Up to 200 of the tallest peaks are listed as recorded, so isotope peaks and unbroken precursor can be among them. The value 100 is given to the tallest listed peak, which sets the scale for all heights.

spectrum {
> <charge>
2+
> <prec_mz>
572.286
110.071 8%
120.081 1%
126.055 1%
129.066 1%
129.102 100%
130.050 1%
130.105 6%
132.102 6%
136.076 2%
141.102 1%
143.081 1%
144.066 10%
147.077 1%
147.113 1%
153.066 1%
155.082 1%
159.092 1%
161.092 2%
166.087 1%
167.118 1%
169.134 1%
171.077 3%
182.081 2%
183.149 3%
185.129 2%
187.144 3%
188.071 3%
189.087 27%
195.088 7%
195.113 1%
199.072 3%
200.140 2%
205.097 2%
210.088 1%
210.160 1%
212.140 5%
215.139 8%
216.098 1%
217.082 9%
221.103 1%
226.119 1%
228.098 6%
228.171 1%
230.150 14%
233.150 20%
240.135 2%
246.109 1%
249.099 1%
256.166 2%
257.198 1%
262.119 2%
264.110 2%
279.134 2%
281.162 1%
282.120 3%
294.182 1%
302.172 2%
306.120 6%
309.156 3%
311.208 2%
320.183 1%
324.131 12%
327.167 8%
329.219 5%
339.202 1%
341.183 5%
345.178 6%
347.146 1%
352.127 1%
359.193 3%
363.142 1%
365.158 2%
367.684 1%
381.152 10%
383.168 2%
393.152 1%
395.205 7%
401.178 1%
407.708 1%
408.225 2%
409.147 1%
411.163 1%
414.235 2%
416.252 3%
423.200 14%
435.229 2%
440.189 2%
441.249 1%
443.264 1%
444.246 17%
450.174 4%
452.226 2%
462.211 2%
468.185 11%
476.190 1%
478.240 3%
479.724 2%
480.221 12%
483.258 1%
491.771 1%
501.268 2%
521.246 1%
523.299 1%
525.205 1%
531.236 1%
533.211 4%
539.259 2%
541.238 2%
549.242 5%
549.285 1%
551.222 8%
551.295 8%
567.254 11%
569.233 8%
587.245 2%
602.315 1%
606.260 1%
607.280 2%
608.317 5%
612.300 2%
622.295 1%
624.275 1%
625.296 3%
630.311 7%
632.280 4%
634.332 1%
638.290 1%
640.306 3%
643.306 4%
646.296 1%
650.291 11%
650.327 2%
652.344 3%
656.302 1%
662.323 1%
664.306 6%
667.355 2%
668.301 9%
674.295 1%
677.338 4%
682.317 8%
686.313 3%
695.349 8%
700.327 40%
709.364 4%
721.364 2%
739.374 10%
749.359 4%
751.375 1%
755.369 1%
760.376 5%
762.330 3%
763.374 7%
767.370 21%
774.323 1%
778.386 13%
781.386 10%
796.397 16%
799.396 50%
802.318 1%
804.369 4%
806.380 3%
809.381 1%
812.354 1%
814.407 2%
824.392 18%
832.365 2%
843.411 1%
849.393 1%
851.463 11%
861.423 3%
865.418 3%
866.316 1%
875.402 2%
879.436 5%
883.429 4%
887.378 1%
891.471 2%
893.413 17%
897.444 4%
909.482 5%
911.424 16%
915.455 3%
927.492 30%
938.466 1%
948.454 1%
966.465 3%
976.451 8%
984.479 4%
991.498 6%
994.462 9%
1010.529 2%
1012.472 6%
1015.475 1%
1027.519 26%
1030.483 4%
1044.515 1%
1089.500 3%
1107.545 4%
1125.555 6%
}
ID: DTKVGEHGSTL - 0.99
Modifications: none | Formula: C47H78N14O19 | Backbone bonds with an ion: 9 of 10 | From protein: ABC transmembrane type-1 domain-containing protein (haf-3, O17895) | Neutral mass: 1142.557 Da | Order taken from the database: D1-T2
Labelled peaks:
m/z 799.396: y8+
m/z 700.327: y7+
m/z 927.492: y9+
m/z 189.087: a2+
m/z 767.370: b7+
m/z 233.150: y2+
m/z 824.392: b8+
m/z 893.413: b9-H2O+
m/z 444.246: b4+
m/z 911.424: b9+
m/z 796.397: a8+
m/z 230.150: internal TK
m/z 423.200: internal VGEH
m/z 324.131: internal GEH
m/z 381.152: internal GEHG
m/z 781.386: y8-H2O+
m/z 739.374: a7+
m/z 217.082: b2+
m/z 994.462: b10-H2O+
m/z 215.139: y2-H2O+
m/z 327.167: b3-H2O+
m/z 682.317: y7-H2O+
m/z 110.071: Imm-H
m/z 195.088: internal HG
m/z 630.311: b6+
m/z 345.178: b3+
m/z 306.120: internal GEH-H2O
m/z 1012.472: b10+
m/z 228.098: internal GST-H2O
m/z 132.102: y1+
m/z 212.140: internal TK-H2O
m/z 909.482: y9-H2O+
m/z 329.219: internal TKV
m/z 749.359: b7-H2O+
m/z 883.429: a9+
m/z 984.479: a10+
m/z 643.306: y6+
m/z 282.120: internal HGS
m/z 806.380: b8-H2O+
m/z 625.296: y6-H2O+
m/z 416.252: a4+
m/z 359.193: y4-H2O+
m/z 199.072: b2-H2O+
m/z 612.300: b6-H2O+
m/z 1010.529: y10-H2O+
m/z 501.268: b5+
m/z 383.168: internal HGST
m/z 414.235: internal KVGE
m/z 311.208: internal TKV-H2O
m/z 302.172: y3-H2O+
m/z 264.110: internal HGS-H2O
m/z 320.183: y3+
m/z 246.109: internal GST
m/z 602.315: a6+
m/z 483.258: b5-H2O+
m/z 228.171: internal KV
m/z 411.163: internal EHGS

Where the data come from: Organism of origin: Caenorhabditis elegans. Sample details: strain: syp-4::ha(ie29); gfp::cosa-1(meIs8); genotype: HA-tagged SYP-4, GFP-tagged COSA-1; material: meiotic nuclei from germline; time: young adult (48 hours after L1); medium: peptone-enriched nematode growth medium with E. coli OP50; treatment: bait: anti-HA antibody (SYP-4::HA); extract: anti-HA immunoprecipitation, in-gel digestion. The protein sample was treated with chymotrypsin for digestion.